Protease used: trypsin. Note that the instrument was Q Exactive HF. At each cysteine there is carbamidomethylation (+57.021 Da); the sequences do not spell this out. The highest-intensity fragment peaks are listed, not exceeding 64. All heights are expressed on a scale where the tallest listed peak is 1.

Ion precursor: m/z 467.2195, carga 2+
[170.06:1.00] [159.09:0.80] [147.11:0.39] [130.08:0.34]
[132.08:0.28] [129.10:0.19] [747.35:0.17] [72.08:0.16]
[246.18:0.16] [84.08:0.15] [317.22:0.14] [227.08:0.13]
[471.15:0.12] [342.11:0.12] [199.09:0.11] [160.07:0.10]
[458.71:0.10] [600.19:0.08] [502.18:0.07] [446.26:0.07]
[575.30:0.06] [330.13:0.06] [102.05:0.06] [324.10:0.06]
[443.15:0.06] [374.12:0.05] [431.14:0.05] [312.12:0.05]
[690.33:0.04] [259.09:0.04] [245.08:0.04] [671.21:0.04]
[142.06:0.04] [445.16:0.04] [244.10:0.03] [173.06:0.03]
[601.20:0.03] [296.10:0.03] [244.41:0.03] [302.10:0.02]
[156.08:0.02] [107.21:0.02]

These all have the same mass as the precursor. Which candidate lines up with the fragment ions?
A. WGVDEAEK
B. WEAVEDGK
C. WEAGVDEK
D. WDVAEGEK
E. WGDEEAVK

WGDEEAVK, option E. Matches among the b and y ions: 3 for A, 2 for B, 2 for C, 2 for D and 7 for E.

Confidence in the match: confident, 99%
Peak identities: 72.08 is imm. V; 84.08 is imm. K-NH3; 102.05 is imm. E; 129.10 is y1-H2O; 147.11 is y1; 159.09 is imm. W; 246.18 is y2; 302.10 is internal GDE; 312.12 is internal EEA-H2O; 317.22 is y3; 330.13 is internal EEA; 374.12 is internal DEE; 431.14 is internal GDEE; 445.16 is internal DEEA; 446.26 is y4; 458.71 is parent-NH3^2+; 575.30 is y5; 690.33 is y6; 747.35 is y7